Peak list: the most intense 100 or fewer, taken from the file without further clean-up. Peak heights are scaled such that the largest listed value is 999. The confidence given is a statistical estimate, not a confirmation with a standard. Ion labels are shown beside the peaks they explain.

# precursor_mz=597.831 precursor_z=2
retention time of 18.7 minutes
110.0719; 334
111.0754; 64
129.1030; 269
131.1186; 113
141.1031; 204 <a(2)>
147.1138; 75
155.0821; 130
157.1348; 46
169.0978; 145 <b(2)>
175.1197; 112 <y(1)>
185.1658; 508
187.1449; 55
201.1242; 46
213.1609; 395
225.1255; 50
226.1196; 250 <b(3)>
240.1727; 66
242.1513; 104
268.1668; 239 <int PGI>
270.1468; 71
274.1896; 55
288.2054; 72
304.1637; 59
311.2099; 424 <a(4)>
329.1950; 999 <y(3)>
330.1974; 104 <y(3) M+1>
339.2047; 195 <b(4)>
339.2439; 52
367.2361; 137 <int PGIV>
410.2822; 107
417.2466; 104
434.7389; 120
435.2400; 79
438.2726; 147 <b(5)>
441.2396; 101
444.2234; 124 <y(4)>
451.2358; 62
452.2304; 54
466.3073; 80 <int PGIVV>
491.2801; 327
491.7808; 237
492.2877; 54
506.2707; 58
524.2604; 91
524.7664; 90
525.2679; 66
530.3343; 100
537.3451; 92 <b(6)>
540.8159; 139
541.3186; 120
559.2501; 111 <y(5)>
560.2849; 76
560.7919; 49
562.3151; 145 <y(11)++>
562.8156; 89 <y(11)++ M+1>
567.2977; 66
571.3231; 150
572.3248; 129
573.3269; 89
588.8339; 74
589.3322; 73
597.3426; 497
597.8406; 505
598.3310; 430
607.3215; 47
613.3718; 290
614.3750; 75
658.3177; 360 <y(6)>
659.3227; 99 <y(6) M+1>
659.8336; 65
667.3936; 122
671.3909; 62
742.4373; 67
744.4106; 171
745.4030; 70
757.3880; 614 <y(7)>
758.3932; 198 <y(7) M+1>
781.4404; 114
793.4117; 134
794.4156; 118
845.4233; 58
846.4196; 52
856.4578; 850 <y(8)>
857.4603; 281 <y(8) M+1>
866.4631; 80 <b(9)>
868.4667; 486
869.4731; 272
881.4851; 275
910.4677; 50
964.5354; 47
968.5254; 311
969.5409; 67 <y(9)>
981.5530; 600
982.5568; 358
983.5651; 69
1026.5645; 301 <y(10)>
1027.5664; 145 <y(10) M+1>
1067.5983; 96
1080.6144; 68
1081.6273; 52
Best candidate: APGIVVVDDPGR
Confidence: 99%
Runners-up: none
Modified residues: none | Elemental formula: C52H87N15O17 | Calculated monoisotopic mass: 1193.6404 Da | Matched intensity: 38% | Protein: Aspartate-semialdehyde dehydrogenase (asd, A0A8S0WH87) | Protein positions: 263-274 | Protein's organism: Acididesulfobacillus acetoxydans
Probable co-eluting peptide: IVISNHILRE/2 at m/z 597.36, with b(2) (213.1609); y(2) (304.1637); y(3) (417.2466); y(4) (530.3343); y(5) (667.3936); y(6) (781.4404); y(7) (868.4667); y(8) (981.5530)

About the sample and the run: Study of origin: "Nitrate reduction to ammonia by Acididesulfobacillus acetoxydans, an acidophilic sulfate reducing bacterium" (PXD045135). Origin (species): Acididesulfobacillus acetoxydans. Sample details: strain: DSM 29876; material: cells; medium: anoxic basal medium with glycerol and yeast extract; time: mid-exponential phase; treatment: nitrate as electron acceptor (20 mM nitrate). Enzyme: trypsin. Acquisition details: instrument Orbitrap Exploris 480, fragmentation HCD.